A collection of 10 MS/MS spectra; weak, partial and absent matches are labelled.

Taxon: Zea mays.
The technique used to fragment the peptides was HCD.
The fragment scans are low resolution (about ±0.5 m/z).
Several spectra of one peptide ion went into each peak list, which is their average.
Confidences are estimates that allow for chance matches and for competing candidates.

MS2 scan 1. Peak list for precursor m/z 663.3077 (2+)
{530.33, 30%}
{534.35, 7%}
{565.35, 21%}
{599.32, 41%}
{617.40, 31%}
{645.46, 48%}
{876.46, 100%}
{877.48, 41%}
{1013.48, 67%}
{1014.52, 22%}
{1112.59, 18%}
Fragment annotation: 530.33 y5, 617.40 y6, 876.46 y9, 877.48 y9 iso1, 1013.48 y10, 1014.52 y10 iso1, 1112.59 y11
Candidate sequences:
1) NVVHGSDSPDNGK	90%
Modified residues: none; Calculated mass: 1324.6008 Da

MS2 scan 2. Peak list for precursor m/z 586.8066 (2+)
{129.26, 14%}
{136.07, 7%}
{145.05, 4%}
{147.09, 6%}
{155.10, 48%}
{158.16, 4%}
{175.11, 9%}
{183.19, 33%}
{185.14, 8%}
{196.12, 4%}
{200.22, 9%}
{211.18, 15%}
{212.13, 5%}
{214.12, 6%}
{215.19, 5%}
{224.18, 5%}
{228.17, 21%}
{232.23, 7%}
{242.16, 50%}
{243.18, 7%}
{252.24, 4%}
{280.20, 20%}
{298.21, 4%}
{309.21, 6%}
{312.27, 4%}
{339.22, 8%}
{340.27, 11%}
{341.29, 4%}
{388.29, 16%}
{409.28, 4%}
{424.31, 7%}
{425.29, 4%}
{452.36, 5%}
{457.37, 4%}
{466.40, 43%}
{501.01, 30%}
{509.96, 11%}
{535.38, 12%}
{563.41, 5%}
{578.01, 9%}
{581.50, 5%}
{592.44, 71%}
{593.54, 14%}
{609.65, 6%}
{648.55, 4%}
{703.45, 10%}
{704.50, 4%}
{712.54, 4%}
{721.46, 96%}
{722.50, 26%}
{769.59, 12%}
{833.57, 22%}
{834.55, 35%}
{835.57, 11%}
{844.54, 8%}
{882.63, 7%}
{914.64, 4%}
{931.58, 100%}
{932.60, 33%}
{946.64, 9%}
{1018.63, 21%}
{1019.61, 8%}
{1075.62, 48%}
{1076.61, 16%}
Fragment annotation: 155.10 b2, 158.16 y1-NH3, 175.11 y1, 224.18 b3-H2O, 232.23 y2, 242.16 b3, 339.22 b4, 388.29 y4, 424.31 a5, 452.36 b5, 457.37 y9-H2O++, 466.40 y9++, 501.01 y10-H2O++, 509.96 y10++, 535.38 y5, 563.41 b6-H2O, 578.01 parent-H2O++, 581.50 b6, 592.44 y6, 593.54 y6 iso1, 703.45 y7-H2O, 721.46 y7, 722.50 y7 iso1, 834.55 y8, 835.57 y8 iso1, 914.64 y9-NH3, 931.58 y9, 932.60 y9 iso1, 1018.63 y10, 1019.61 y10 iso1, 1075.62 y11, 1076.61 y11 iso1
Candidate sequences:
1) PGSPIEGFGVGR	99%
Modified residues: none; Calculated mass: 1171.5986 Da

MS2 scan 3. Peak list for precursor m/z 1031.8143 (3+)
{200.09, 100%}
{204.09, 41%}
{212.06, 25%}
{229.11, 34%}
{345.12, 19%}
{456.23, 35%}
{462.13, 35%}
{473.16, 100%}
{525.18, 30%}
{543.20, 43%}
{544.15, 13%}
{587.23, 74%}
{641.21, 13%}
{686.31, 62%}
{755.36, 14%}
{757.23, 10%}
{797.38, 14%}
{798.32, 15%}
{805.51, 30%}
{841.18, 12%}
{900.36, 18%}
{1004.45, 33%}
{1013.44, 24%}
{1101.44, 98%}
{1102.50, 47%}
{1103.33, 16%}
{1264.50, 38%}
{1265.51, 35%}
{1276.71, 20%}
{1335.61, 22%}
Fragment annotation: 200.09 a2, 204.09 y2, 456.23 b4, 473.16 y5, 525.18 b5-H2O, 543.20 b5, 544.15 b5 iso1, 587.23 y6, 686.31 y7, 797.38 y8-H2O, 798.32 y8-NH3, 900.36 b8-NH3, 1004.45 b9, 1013.44 y10-NH3, 1101.44 y11 or b10, 1264.50 y12, 1265.51 y12 iso1, 1335.61 y13
Candidate sequences:
1) NIDISPNYSPVLNTDDAYASQEVNGPDGK	90%
Modified residues: none; Calculated mass: 3092.4211 Da

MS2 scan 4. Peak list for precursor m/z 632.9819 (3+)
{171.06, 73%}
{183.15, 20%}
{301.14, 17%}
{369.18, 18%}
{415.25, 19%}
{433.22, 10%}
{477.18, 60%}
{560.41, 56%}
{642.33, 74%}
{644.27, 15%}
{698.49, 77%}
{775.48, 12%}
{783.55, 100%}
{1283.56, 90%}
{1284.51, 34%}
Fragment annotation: 477.18 y4, 560.41 y9++ or y14+++, 698.49 y11++, 783.55 y13++
Candidate sequences:
1) MSIGLIYVNEHYSGWK	90%
Modified residues: none; Calculated mass: 1895.9240 Da

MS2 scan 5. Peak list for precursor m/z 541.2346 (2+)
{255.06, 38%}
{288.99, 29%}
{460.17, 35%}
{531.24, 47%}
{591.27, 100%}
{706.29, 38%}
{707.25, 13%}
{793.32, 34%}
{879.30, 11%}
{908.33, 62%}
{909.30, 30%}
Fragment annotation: 255.06 y2-NH3, 288.99 b2, 591.27 y5, 706.29 y6, 707.25 y6 iso1, 793.32 y7, 879.30 a8, 908.33 y8, 909.30 y8 iso1
Candidate sequences:
1) (+42.01)-MDSDYGVPR	99%
Modified residues: acetylation on the N-terminus; Calculated mass: 1080.4546 Da

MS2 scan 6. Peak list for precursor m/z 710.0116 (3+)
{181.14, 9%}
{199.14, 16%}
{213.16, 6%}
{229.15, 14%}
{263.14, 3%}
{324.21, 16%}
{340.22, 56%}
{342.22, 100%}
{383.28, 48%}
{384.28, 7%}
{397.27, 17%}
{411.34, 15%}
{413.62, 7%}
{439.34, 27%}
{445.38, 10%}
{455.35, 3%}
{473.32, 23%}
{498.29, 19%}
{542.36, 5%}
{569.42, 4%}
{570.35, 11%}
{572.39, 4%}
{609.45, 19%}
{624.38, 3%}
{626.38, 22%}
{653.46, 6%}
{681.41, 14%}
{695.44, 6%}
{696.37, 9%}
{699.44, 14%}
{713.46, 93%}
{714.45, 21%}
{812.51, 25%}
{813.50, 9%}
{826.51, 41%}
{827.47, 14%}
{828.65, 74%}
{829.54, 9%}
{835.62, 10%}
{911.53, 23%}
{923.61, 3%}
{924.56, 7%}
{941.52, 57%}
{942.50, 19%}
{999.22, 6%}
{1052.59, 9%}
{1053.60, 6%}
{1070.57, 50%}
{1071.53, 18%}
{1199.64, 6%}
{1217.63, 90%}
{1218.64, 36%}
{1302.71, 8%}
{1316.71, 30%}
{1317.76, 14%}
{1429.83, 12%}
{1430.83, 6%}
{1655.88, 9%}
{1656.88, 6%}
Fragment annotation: 229.15 b2, 324.21 b3-H2O, 342.22 b3, 383.28 y3, 384.28 y3 iso1, 445.38 a4, 455.35 b4-H2O, 473.32 b4, 498.29 y4, 542.36 a5, 570.35 b5, 609.45 y10++, 626.38 y5, 681.41 b6-H2O, 695.44 y6-H2O, 696.37 y6-NH3, 699.44 b6 or b12-H2O++, 713.46 y6, 714.45 y6 iso1, 812.51 b7, 813.50 b7 iso1, 826.51 y7, 827.47 y7 iso1, 828.65 y14++, 911.53 b8, 923.61 y8-H2O, 924.56 y8-NH3, 941.52 y8, 942.50 y8 iso1, 999.22 y17++, 1052.59 y9-H2O, 1053.60 y9-H2O iso1, 1070.57 y9, 1071.53 y9 iso1, 1199.64 y10-H2O, 1217.63 y10, 1218.64 y10 iso1, 1302.71 b11, 1316.71 y11, 1317.76 y11 iso1, 1429.83 y12, 1430.83 y12 iso1, 1655.88 y14, 1656.88 y14 iso1
Candidate sequences:
1) MPLMPELVFEDISQDHAR	99%
Modified residues: none; Calculated mass: 2127.0129 Da

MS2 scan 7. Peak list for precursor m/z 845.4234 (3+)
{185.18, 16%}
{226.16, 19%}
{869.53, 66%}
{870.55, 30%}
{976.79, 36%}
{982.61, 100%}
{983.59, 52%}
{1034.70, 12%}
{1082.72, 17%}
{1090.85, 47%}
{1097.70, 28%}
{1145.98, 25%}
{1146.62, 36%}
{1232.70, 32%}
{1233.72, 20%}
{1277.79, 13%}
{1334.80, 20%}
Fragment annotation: 869.53 y7, 870.55 y7 iso1, 976.79 y17++, 982.61 y8, 983.59 y8 iso1, 1090.85 y19++, 1145.98 y20-H2O++ or y20-NH3++, 1232.70 y10, 1233.72 y10 iso1
Candidate sequences:
1) LLQNNSSDSLETHILSFELSMR	60%
2) anything else	40%

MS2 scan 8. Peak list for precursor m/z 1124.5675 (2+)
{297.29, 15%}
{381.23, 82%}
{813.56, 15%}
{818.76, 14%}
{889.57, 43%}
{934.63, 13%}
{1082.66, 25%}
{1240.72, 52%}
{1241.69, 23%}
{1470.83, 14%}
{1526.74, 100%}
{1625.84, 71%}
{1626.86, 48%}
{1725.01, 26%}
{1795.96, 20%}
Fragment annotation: 813.56 y16++, 818.76 b9-H2O, 889.57 y18-H2O++, 934.63 y8-NH3, 1082.66 y9, 1240.72 y11, 1241.69 y11 iso1, 1526.74 y15, 1625.84 y16, 1725.01 y17, 1795.96 y18
Candidate sequences:
1) NKPIAVVGGGDSAMEEANFLTK	90%
Modified residues: none; Calculated mass: 2247.1205 Da

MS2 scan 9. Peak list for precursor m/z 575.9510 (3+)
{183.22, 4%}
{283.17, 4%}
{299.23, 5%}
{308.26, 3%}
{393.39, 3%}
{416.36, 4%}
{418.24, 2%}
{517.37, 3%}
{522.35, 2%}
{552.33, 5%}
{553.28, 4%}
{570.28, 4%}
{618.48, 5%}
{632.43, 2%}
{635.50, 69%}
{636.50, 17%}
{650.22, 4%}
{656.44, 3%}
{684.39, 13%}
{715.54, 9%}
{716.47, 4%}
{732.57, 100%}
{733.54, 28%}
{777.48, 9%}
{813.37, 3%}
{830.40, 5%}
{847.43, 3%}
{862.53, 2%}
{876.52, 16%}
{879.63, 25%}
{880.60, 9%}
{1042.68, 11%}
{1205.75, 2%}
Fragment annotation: 570.28 parent-H2O+++, 618.48 y5-NH3, 635.50 y5, 636.50 y5 iso1, 656.44 a5, 684.39 b5, 715.54 y6-NH3, 716.47 y6-NH3 iso1, 732.57 y6, 733.54 y6 iso1, 830.40 b6-NH3, 847.43 b6, 862.53 y7-NH3, 879.63 y7, 880.60 y7 iso1, 1042.68 y8, 1205.75 y9
Candidate sequences:
1) NYENYYFPPLLHR	90%
Modified residues: none; Calculated mass: 1724.8311 Da

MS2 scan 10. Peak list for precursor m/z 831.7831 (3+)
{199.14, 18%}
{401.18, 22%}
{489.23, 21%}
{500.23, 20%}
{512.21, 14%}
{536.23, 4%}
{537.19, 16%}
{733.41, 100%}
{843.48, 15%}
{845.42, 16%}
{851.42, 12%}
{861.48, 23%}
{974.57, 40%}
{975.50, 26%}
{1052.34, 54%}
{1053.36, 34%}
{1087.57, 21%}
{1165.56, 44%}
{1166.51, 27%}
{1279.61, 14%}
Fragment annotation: 489.23 y5, 537.19 b5, 733.41 y7, 843.48 y8-H2O, 861.48 y8, 974.57 y9, 975.50 y9 iso1, 1052.34 b10, 1053.36 b10 iso1, 1087.57 y10, 1165.56 b11, 1166.51 b11 iso1
Candidate sequences:
1) NVGHEIAESDLLQLLQPFGVVSK	90%
Modified residues: none; Calculated mass: 2492.3275 Da